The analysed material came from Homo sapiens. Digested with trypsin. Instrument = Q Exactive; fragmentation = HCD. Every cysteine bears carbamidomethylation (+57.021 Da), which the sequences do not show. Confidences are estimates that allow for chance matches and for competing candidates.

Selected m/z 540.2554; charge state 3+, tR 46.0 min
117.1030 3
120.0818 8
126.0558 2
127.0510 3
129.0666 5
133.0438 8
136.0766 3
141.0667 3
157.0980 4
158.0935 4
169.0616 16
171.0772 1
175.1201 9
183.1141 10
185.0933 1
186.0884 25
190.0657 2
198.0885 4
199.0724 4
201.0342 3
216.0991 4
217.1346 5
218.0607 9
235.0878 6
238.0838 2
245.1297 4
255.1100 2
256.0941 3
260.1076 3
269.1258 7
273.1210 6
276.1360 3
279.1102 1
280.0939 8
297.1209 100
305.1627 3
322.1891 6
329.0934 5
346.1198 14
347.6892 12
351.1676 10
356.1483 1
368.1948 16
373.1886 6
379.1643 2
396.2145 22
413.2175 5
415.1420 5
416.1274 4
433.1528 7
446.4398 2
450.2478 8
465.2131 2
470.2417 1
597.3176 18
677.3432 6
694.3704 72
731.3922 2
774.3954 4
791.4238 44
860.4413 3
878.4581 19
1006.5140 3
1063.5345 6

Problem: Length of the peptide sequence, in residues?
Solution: Residues: 14.

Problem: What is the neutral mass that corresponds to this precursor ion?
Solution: The neutral mass is 1617.744 Da, from (m/z − 1.00728) × 3.

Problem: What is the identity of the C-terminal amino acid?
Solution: Arginine, symbol R.

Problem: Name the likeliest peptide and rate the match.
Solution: [Gln->pyro-Glu]-QGQVCGQSPPFQFR
Match probability: 99%

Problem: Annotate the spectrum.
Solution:
297.12 → b3
694.37 → y5
791.42 → y6
186.09 → GQ internal
396.21 → y6++
878.46 → y7
597.32 → y4
169.06 → b2
346.12 → CGQ internal
347.69 → y5++
218.06 → CG internal
175.12 → y1
133.04 → C(cam) immonium
450.25 → y3
280.09 → b3-NH3
120.08 → F immonium
433.15 → CGQS internal
269.13 → a3
373.19 → PFQ internal
273.12 → GQS internal
322.19 → y2
677.34 → y5-NH3
1063.53 → y9
217.13 → PF-CO internal
774.40 → y6-NH3
157.10 → SP-CO internal
158.09 → y1-NH3
198.09 → QS-H2O internal
245.13 → PF internal
216.10 → QS internal
260.11 → VC internal
276.14 → FQ internal
141.07 → a2
305.16 → y2-NH3
860.44 → y7-H2O
1006.51 → y8
190.07 → CG-CO internal
379.16 → b4-NH3
255.11 → GQS-H2O internal
185.09 → SP internal
279.11 → b3-H2O
470.24 → PPFQ internal

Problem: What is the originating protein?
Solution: Calcium-binding and coiled-coil domain-containing protein 1 (CALCOCO1, Q9P1Z2), residues 106 to 119.